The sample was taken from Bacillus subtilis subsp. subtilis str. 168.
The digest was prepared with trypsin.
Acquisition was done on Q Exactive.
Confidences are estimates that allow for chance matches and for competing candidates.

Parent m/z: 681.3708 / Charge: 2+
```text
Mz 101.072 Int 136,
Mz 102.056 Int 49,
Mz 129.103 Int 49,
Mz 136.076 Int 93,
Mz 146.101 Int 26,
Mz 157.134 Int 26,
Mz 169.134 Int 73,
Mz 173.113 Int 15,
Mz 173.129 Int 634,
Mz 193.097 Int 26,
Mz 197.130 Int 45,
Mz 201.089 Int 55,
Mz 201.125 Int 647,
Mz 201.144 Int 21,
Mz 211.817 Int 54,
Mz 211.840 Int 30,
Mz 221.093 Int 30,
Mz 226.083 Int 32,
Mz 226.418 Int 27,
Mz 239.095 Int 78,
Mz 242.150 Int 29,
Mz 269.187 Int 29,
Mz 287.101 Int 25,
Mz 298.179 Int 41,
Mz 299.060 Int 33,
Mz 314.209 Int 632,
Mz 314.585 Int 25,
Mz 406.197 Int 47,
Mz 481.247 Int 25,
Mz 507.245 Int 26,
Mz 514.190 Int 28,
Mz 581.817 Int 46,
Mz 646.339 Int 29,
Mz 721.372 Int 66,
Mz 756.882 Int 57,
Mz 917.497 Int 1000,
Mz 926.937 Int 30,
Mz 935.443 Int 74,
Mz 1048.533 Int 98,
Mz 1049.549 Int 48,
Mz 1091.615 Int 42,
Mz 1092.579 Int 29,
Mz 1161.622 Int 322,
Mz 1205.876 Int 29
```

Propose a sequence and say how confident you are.
TVLMPVTITGSDK
Reliability: almost certain

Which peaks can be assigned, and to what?
m/z 129.103: y1-H2O
m/z 169.134: PV-CO internal
m/z 173.129: a2
m/z 197.130: PV internal
m/z 201.125: b2
m/z 298.179: PVT internal
m/z 314.209: b3
m/z 406.197: y4
m/z 507.245: y5
m/z 721.372: y7
m/z 917.497: y9
m/z 1048.533: y10
m/z 1161.622: y11

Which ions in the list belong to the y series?
y4, y5, y7, y9, y10 and y11.

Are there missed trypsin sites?
None.